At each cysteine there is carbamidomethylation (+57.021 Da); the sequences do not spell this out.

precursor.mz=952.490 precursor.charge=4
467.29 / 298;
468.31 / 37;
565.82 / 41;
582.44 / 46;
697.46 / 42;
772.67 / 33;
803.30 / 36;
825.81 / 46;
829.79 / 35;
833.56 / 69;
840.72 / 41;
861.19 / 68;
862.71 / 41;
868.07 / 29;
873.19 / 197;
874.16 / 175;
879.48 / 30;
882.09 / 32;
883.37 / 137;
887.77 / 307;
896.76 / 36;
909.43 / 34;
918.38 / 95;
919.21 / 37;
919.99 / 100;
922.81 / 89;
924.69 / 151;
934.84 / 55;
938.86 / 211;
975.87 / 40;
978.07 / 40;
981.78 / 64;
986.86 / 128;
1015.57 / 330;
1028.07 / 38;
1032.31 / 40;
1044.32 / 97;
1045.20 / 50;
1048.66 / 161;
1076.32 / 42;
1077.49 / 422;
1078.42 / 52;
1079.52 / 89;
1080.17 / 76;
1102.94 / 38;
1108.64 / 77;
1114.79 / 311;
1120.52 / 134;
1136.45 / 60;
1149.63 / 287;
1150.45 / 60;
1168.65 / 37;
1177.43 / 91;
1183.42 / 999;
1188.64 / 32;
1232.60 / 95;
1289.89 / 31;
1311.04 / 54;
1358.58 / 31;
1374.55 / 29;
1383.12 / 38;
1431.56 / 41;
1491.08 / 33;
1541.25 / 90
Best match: LFTSESVTEGHPDK(+8.01)IADQVSDAILDAILK(+8.01)DDPNAR(+10.01) 0.99
PTMs: a heavy SILAC label on K14, a heavy SILAC label on K29 and a heavy SILAC label on R35 | Intensity explained: 57% | Cleavages seen: 19 of 34 | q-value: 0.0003 | Measured neutral mass: 3805.931 Da
Peak annotations:
467.29  y4
468.31  y4 M+1
565.82  y10++
582.44  y5
697.46  y6
833.56  y7
873.19  y16++
918.38  b17++
922.81  y17++
938.86  y26+++
986.86  y18++
1015.57  y28+++
1044.32  y19++
1048.66  y29+++
1077.49  y30+++
1079.52  y20++
1120.52  y31+++
1149.63  y32+++
1168.65  b22++
1183.42  y33+++
1188.64  b11

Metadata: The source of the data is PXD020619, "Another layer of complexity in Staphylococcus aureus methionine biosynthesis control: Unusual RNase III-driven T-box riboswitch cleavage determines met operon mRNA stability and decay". Species sampled: Staphylococcus aureus subsp. aureus str. Newman. Protease: trypsin. Fragmentation used: CID. Low-resolution MS/MS; allow 0.5 m/z on fragment masses.